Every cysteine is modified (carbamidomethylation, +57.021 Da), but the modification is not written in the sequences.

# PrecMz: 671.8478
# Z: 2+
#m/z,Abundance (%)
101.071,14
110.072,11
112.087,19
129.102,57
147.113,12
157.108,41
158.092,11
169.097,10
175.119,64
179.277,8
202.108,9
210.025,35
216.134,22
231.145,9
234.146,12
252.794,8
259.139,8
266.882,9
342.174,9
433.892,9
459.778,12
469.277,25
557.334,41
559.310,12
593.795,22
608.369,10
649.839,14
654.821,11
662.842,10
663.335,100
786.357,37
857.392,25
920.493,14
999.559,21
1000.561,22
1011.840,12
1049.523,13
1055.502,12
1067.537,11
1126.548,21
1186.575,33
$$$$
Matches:
1) RHEAYEAPLTR (firm)
Theoretical neutral mass: 1341.6789 Da
Bond coverage: 7 of 10
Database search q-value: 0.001
From protein: Glutamate synthase, NADH/NADPH, small subunit domain protein (gltD, A0AAW9D6J4)
Location: 13-23
Measured neutral mass: 1341.681 Da
Stretches of unproven order: A4-E6, P8-L9
Peak assignments: {"H immonium": 110.07, "R-NH3 immonium": 112.09, "y1-H2O": 157.11, "y1-NH3": 158.09, "internal AP": 169.10, "y1": 175.12, "y2-NH3": 259.14, "y4-NH3": 469.28, "y5": 557.33, "y10(2+)": 593.80, "precursor-H2O(2+)": 662.84, "precursor-NH3(2+)": 663.34, "b6": 786.36, "b7": 857.39, "y8": 920.49, "y9": 1049.52, "b9": 1067.54, "y10": 1186.58}

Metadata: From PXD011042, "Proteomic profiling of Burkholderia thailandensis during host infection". The study's record names Homo sapiens and Burkholderia thailandensis. Sample details: extract: total lysate (input); fraction: gel band 10. The enzyme used for digestion was trypsin. What were the spectra measured on? Q Exactive.